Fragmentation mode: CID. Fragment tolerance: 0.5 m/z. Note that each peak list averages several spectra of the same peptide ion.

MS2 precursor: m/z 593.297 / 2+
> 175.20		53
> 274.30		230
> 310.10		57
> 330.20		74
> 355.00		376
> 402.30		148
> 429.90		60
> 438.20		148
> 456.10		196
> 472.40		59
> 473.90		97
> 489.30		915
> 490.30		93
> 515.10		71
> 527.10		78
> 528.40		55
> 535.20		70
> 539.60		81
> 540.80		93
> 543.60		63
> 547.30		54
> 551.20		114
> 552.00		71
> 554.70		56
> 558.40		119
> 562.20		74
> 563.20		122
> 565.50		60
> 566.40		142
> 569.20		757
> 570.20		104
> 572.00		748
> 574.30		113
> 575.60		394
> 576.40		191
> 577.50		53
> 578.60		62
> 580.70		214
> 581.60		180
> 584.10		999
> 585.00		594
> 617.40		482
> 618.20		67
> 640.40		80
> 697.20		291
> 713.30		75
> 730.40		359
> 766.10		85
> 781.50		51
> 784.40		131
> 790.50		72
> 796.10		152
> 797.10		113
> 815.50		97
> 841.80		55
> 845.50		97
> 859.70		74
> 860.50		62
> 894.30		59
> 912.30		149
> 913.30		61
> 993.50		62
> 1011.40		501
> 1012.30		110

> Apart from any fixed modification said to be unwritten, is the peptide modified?
Yes, it has cyclisation to pyroglutamate on Q1.

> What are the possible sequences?
1. Q(-17.03)QSELQSQVR [99%]

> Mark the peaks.
175.20 -> y1 | 274.30 -> y2 | 402.30 -> y3 | 489.30 -> y4 | 617.40 -> y5 | 730.40 -> y6 | 473.90 -> y8++ | 456.10 -> b4 | 569.20 -> b5 | 697.20 -> b6 | 784.40 -> b7 | 912.30 -> b8 | 1011.40 -> b9 | 713.30 -> y6-NH3 | 310.10 -> b3-NH3 | 438.20 -> b4-H2O | 551.20 -> b5-H2O | 894.30 -> b8-H2O | 993.50 -> b9-H2O | 584.10 -> precursor-H2O++ | 490.30 -> y4 isotope | 570.20 -> b5 isotope | 913.30 -> b8 isotope | 1012.30 -> b9 isotope

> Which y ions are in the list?
y1, y2, y3, y4, y5, y6 and y8.

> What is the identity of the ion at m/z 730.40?
Ion: y6. m/z: 730.40. Corresponds to the last 6 residues (LQSQVR), charge 1+.